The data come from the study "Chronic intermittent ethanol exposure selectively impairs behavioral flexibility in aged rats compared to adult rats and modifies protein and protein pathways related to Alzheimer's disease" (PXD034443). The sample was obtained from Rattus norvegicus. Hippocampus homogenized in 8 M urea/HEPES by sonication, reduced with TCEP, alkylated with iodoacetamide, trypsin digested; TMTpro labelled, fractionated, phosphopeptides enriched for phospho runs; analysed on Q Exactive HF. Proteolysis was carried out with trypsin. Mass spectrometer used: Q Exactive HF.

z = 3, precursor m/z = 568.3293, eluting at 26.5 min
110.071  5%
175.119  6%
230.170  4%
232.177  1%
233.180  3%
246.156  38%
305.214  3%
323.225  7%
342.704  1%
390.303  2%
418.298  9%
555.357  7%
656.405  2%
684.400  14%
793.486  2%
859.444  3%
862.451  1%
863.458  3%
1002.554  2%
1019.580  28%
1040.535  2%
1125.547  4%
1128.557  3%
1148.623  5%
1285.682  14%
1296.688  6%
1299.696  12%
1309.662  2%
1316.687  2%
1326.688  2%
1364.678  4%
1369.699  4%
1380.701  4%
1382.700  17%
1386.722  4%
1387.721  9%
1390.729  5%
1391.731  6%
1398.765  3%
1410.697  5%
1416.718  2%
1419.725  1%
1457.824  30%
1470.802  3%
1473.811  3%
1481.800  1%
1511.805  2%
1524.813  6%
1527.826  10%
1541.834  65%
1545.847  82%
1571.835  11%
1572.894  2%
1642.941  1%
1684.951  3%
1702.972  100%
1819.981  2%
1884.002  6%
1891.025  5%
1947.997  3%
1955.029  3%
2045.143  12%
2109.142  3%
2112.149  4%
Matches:
1. (tmtpro)-LHEPEK(tmtpro)N(deam)AR (firm)
Modified residues: a TMTpro tag on the N-terminus, a TMTpro tag on K6 and deamidation on N7
Calculated monoisotopic mass: 1701.9659 Da
Bond coverage: 6 of 8
Precursor neutral mass: 1701.966 Da
Matched peaks:
175.119 y1+
246.156 y2+
793.486 y4+
1019.580 y6+
1148.623 y7+
1285.682 y8+
418.298 b1+
555.357 b2+
684.400 b3+
342.704 b3++
1457.824 b7+
1002.554 y6-NH3+
390.303 a1+
656.405 a3+
1702.972 prec+
110.071 imm. H
305.214 tag ion